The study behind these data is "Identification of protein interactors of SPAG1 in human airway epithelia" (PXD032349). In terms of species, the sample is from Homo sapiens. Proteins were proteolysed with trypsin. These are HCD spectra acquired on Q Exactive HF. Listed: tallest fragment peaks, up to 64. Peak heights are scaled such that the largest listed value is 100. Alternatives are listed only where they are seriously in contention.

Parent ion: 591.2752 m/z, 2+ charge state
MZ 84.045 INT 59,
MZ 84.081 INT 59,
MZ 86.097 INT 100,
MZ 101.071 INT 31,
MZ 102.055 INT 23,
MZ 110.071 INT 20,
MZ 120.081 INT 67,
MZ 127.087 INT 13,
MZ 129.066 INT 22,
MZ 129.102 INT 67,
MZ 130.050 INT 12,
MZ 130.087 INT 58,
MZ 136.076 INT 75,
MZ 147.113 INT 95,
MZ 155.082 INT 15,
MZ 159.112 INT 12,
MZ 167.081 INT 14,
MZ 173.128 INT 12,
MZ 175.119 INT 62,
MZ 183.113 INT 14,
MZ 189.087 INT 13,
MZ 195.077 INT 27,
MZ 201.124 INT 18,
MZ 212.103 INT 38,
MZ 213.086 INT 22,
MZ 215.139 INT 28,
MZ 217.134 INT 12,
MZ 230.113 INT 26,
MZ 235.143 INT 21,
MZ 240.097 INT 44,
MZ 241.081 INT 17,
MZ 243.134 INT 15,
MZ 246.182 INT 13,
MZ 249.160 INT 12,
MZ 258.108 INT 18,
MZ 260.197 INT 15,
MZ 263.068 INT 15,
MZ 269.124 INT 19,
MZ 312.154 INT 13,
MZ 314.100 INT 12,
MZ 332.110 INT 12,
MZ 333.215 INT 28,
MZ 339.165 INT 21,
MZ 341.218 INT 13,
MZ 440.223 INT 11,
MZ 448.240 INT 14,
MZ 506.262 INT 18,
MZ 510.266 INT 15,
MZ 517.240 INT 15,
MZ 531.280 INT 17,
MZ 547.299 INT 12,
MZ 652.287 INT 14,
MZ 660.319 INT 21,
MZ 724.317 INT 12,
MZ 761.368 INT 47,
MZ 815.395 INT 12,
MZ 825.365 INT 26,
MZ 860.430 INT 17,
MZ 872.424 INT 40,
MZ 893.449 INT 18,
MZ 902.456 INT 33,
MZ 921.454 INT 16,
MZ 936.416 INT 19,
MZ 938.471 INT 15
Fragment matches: 147.113 is y1; 246.182 is y2; 333.215 is y3; 448.240 is y4; 724.317 is y6; 825.365 is y7; 258.108 is b2; 129.102 is y1-18; 130.087 is y1-17; 531.280 is y5-64; 660.319 is y6-64; 761.368 is y7-64; 860.430 is y8-64; 240.097 is b2-18; 241.081 is b2-17; 339.165 is b3-18; 101.071 is a1; 230.113 is a2; 84.045 is Imm-E-18; 84.081 is Imm-K-17; 102.055 is Imm-E
Top hit: QEVTEM[+15.9949]DSVK [very likely, 90%]
Formula: C47H80N12O21S
Calculated monoisotopic mass: 1180.5282 Da
Matched intensity: 42%
Bonds covered: 7 of 9
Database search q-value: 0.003
Protein: Epiplakin (EPPK1, P58107)
Species: Homo sapiens
Neutral mass: 1180.536 Da
Peptide ends: one end was not made by the enzyme
Order not fixed by the main ion series: Q1-E2, E5-M6